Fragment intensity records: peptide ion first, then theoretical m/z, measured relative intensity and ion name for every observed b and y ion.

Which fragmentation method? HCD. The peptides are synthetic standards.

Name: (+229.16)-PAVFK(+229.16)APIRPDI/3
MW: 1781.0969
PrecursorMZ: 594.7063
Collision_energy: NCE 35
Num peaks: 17
247.1288 5 y2
344.1816 43 y3
398.2601 21 b2
497.3285 24 b3
500.2827 7 y4
501.3311 52 b5 2+
536.8496 100 b6 2+
569.8609 10 y8 2+
641.9180 43 b8 2+
643.3951 26 y9 2+
644.3969 12 b4
692.9293 17 y10 2+
710.4196 26 y6
719.9686 2 b9 2+
728.4479 12 y11 2+
781.4567 17 y7
1285.7830 2 y9

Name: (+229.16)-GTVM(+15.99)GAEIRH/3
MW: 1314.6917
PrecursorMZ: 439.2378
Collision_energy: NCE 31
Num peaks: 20
156.0768 14 y1
213.1346 3 y3 2+
277.6559 3 y4 2+
287.1917 2 b1
312.1779 7 y2
313.1745 6 y5 2+
341.6852 8 y6 2+
388.2393 36 b2
415.2029 7 y7 2+
425.2619 25 y3
487.3078 100 b3
554.3045 37 y4
580.8184 5 b9 2+
625.3416 12 y5
634.3431 4 b4
682.3631 48 y6
691.3646 15 b5
762.4017 1 b6
829.3985 2 y7
891.4443 1 b7

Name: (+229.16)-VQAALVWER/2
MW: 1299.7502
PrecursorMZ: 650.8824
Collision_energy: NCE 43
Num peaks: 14
175.1190 100 y1
304.1616 10 y2
329.2386 38 b1
457.2972 25 b2
490.2408 9 y3
528.3343 30 b3
589.3093 5 y4
599.3714 55 b4
702.3933 3 y5
712.4555 40 b5
773.4304 4 y6
811.5239 15 b6
844.4676 7 y7
972.5261 10 y8

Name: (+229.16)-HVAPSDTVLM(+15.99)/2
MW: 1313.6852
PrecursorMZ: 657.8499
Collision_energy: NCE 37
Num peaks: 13
166.0532 66 y1
279.1373 38 y2
361.2133 5 b5 2+
367.2291 30 b1
418.7268 20 b6 2+
466.2975 48 b2
469.2507 8 b7 2+
537.3347 100 b3
721.4194 4 b5
836.4464 39 b6
937.4941 30 b7
1036.5625 15 b8
1149.6465 3 b9

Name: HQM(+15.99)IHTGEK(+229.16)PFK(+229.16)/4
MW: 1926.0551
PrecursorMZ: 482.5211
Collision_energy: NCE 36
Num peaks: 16
207.0837 3 b3 2+
266.1248 24 b2
310.7021 11 y3 2+
332.1552 17 b5 2+
376.2757 46 y1
413.1602 9 b3
467.9467 4 y8 3+
489.3311 30 y4 2+
523.3442 16 y2
526.2442 21 b4
553.8524 10 y5 2+
582.3631 94 y6 2+
620.3969 66 y3
632.8869 100 y7 2+
701.4164 14 y8 2+
757.9584 5 y9 2+

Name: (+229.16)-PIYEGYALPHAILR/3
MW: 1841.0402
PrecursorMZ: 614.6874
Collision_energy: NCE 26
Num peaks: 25
175.1190 5 y1
288.2030 2 y2
305.1952 9 y5 2+
353.7216 74 y6 2+
401.2871 3 y3
410.2636 11 y7 2+
440.3070 3 b2
445.7822 5 y8 2+
472.3242 9 y4
527.3138 2 y9 2+
555.8246 5 y10 2+
603.3704 4 b3
609.3831 10 y5
685.8690 3 b10 2+
706.4359 100 y6
721.3875 2 b11 2+
732.4130 5 b4
777.9295 3 b12 2+
789.4344 24 b5
819.5200 9 y7
834.4716 1 b13 2+
890.5571 6 y8
952.4977 13 b6
1023.5349 31 b7
1136.6189 15 b8

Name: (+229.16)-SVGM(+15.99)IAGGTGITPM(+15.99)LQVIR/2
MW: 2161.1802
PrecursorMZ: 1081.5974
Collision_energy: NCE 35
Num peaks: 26
175.1190 65 y1
288.2030 16 y2
317.2022 100 b1
387.2714 10 y3
416.2707 70 b2
473.2921 54 b3
515.3300 14 y4
620.3275 48 b4
628.4141 17 y5
733.4116 33 b5
804.4487 22 b6
861.4702 10 b7
872.5023 33 y7
918.4916 7 b8
973.5499 13 y8
1019.5393 11 b9
1076.5608 13 b10
1086.6340 10 y9
1143.6554 20 y10
1189.6448 17 b11
1244.7031 5 y11
1290.6925 30 b12
1301.7246 5 y12
1358.7461 16 y13
1429.7832 22 y14
1542.8672 7 y15

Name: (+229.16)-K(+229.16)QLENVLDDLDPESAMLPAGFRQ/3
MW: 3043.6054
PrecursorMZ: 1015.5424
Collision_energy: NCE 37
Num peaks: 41
147.0764 3 y1
294.2177 3 b1 2+
303.1775 3 y2
338.1823 2 y6 2+
358.2470 8 b2 2+
414.7890 11 b3 2+
450.2459 1 y3
479.3103 30 b4 2+
507.2674 6 y4
536.3318 99 b5 2+
578.3045 5 y5
585.8660 56 b6 2+
587.4281 9 b1
642.4080 25 b7 2+
652.3268 3 y12 2+
675.3573 69 y6
699.9215 53 b8 2+
715.4867 7 b2
757.4349 100 b9 2+
788.4413 19 y7
813.9770 8 b10 2+
828.5707 5 b3
871.4905 68 b11 2+
919.4818 15 y8
920.0168 1 b12 2+
957.6133 7 b4
984.5381 2 b13 2+
990.5189 11 y9
1028.0542 1 b14 2+
1071.6562 11 b5
1077.5510 24 y10
1170.7247 6 b6
1206.5936 8 y11
1283.8087 3 b7
1303.6464 73 y12
1398.8357 3 b8
1418.6732 7 y13
1513.8627 5 b9
1531.7573 2 y14
1646.7843 1 y15
1741.9736 4 b11

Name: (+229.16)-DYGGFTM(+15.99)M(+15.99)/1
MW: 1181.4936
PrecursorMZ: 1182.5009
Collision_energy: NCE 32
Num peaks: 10
166.0532 3 y1
313.0887 7 y2
345.1971 72 b1
414.1363 4 y3
508.2605 42 b2
565.2819 39 b3
622.3034 65 b4
769.3718 100 b5
870.4195 92 b6
1017.4549 13 b7

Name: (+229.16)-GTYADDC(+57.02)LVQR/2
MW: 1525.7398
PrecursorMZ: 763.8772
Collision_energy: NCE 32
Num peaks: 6
175.1190 100 y1
388.2393 40 b2
675.3607 60 y5
737.3668 40 b5
790.3876 20 y6
852.3937 40 b6

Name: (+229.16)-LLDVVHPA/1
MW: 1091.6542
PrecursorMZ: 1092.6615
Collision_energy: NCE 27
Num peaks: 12
187.1077 1 y2
324.1666 5 y3
343.2543 3 b1
456.3383 3 b2
522.3035 3 y5
571.3653 21 b3
637.3304 2 y6
670.4337 24 b4
750.4145 1 y7
769.5021 75 b5
906.5610 100 b6
1003.6138 2 b7

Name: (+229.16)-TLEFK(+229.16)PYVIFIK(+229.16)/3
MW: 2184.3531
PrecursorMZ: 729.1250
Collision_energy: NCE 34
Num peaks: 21
331.2179 12 b1
376.2757 48 y1
444.3019 6 b2
489.3598 26 y2
539.3391 100 b5 2+
573.3445 16 b3
636.4282 38 y3
669.3971 45 b7 2+
718.9313 76 b8 2+
720.4130 29 b4
733.4810 9 y8 2+
749.5123 44 y4
775.4733 47 b9 2+
807.0152 19 y9 2+
848.5807 10 y5
849.0076 30 b10 2+
871.5365 13 y10 2+
905.5496 12 b11 2+
928.0785 17 y11 2+
1077.6709 5 b5
1108.6968 30 y7

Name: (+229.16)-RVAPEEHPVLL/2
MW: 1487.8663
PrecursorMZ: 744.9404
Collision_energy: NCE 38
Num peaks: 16
245.1860 11 y2
344.2544 4 y3
386.2713 4 b1
391.7397 3 b5 2+
441.3072 10 y4
456.2610 29 b6 2+
485.3397 1 b2
524.7905 100 b7 2+
556.3768 4 b3
573.3169 41 b8 2+
578.3661 1 y5
622.8511 40 b9 2+
679.3931 11 b10 2+
782.4722 11 b5
911.5148 41 b6
1048.5737 33 b7